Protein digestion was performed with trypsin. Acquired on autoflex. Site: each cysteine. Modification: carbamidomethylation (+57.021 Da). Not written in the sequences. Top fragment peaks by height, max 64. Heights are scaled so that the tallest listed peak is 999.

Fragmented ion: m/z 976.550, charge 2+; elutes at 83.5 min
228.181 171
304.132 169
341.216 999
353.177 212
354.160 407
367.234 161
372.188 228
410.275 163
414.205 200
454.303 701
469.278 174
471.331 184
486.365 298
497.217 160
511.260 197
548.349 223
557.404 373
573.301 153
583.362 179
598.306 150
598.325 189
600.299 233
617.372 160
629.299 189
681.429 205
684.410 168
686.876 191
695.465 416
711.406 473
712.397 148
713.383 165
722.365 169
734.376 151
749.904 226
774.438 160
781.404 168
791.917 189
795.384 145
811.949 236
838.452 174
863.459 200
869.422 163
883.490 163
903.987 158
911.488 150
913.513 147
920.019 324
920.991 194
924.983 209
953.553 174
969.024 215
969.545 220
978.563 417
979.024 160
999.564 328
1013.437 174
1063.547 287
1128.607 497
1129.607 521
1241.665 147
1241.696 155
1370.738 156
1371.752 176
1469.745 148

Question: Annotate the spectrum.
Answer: b3 (341.216) | b4 (454.303) | y10 isotope (1129.607) | y10 (1128.607) | b6 (711.406) | y5 (557.404) | y9 (999.564) | y16²⁺ (920.019) | y4 (486.365) | y13²⁺ (749.904) | y15²⁺ (863.459) | y12 isotope (1371.752) | internal INIQ (469.278) | b15-NH3²⁺ (838.452) | b14-H2O²⁺ (781.404) | y12 (1370.738) | y11 (1241.696) | y16-NH3²⁺ (911.488)

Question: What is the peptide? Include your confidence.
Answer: IINIQEIESSMHALLLK
Match probability: 99%
Runners-up: none close